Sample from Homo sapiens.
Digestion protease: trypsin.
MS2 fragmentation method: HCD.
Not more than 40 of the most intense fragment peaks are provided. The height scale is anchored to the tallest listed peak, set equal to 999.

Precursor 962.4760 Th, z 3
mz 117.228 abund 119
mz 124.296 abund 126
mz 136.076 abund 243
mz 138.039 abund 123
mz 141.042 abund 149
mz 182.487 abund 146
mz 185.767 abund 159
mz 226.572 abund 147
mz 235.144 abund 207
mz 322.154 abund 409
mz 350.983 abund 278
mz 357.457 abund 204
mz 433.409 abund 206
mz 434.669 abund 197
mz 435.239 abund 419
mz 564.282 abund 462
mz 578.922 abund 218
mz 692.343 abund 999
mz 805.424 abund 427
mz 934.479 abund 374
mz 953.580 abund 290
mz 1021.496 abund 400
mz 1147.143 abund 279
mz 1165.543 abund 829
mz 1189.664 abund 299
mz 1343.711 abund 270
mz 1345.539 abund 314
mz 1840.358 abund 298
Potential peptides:
  VYSQITVQKAALEDSSGSSELQEIM[Oxidation]R | 90%
Mods: oxidation on M25
Precursor error: -2.2 ppm
Explained intensity: 59%
From protein: Epidermal growth factor receptor kinase substrate 8 (EPS8, Q12929)
Position in protein: 773-798
Protein's organism: Homo sapiens
Observed mass: 2884.406 Da
Order not fixed by the main ion series: V1-A11, L12-S16, G17-S18, M25-R26
Fragment matches: 322.15 = y2+; 435.24 = y3+; 564.28 = y4+; 692.34 = y5+; 805.42 = y6+; 934.48 = y7+; 1021.50 = y8+; 1165.54 = y10+; 1189.66 = b11+; 235.14 = a2+; 136.08 = immonium Y